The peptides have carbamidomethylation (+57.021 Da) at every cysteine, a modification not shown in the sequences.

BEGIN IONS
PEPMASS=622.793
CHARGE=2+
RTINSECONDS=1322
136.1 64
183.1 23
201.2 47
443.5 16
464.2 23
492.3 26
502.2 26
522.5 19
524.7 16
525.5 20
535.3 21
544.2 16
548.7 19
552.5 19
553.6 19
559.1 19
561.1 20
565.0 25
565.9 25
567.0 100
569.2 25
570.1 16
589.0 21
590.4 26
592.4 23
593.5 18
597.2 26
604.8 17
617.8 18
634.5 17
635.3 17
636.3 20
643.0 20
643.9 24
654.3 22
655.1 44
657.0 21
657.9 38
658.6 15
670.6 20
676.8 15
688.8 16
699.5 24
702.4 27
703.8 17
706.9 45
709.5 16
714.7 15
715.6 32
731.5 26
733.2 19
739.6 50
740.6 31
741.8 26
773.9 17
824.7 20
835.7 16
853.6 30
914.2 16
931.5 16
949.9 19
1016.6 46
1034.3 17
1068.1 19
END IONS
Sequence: EVYNFQSETK
ID confidence: 98%
Chemical formula: C55H81N13O20 | Theoretical neutral mass: 1243.5721 Da | Backbone bonds with an ion: 5 of 9 | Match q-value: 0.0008 | Source protein: Chaperone protein HtpG (htpG, P57555) | Measured neutral mass: 1243.571 Da | Residues whose order the peaks leave open: E1-V2, S7-K10
Explained peaks: 136.1 is Y immonium, 201.2 is a2, 464.2 is y4, 592.4 is y5, 636.3 is b5-NH3, 739.6 is y6, 740.6 is y6 13C, 853.6 is y7, 1016.6 is y8

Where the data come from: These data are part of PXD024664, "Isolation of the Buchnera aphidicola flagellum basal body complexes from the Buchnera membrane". Taxonomy: Buchnera aphidicola str. APS (Acyrthosiphon pisum). The peptides come from proteins digested with trypsin. Instrument | Orbitrap Fusion. Fragment masses are of low resolution, good to about 0.5 m/z.